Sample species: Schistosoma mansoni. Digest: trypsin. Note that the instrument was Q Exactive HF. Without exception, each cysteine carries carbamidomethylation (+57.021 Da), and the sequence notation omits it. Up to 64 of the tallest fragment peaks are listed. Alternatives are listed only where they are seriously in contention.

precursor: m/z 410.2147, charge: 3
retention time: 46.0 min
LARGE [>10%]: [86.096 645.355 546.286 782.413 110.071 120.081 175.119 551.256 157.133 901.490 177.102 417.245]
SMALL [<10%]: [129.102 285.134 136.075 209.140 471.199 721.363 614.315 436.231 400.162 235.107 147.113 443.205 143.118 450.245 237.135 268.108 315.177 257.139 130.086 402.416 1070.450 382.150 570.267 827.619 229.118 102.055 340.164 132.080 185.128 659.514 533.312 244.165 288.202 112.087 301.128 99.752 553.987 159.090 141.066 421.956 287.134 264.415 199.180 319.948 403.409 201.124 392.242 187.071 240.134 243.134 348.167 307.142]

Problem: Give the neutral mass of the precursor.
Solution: It is 1227.622 Da, since (m/z − 1.00728) × 3 gives that value.

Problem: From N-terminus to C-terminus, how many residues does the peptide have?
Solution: A total of 10 residues.

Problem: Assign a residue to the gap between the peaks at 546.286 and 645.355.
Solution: The observed gap, 99.069, agrees with the residue mass of valine (V), 99.068.

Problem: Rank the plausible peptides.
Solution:
* LADFHVELER (prob. 0.99)

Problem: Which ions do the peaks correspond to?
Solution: 86.096 (L/I immonium) | 102.055 (E immonium) | 110.071 (H immonium) | 112.087 (R-NH3 immonium) | 120.081 (F immonium) | 157.133 (a2) | 175.119 (y1) | 185.128 (b2) | 187.071 (int AD) | 201.124 (int VE-CO) | 209.140 (int HV-CO) | 229.118 (int VE) | 237.135 (int HV) | 243.134 (int EL) | 257.139 (int FH-CO) | 285.134 (int FH) | 287.134 (y2-NH3) | 400.162 (int DFH) | 417.245 (y3) | 471.199 (int ADFH) | 546.286 (y4) | 645.355 (y5) | 782.413 (y6)

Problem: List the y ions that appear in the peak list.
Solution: y1, y3, y4, y5 and y6.

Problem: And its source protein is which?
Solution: 26S proteasome non-ATPase regulatory subunit 8 (G4M1T7), residues 122 to 131.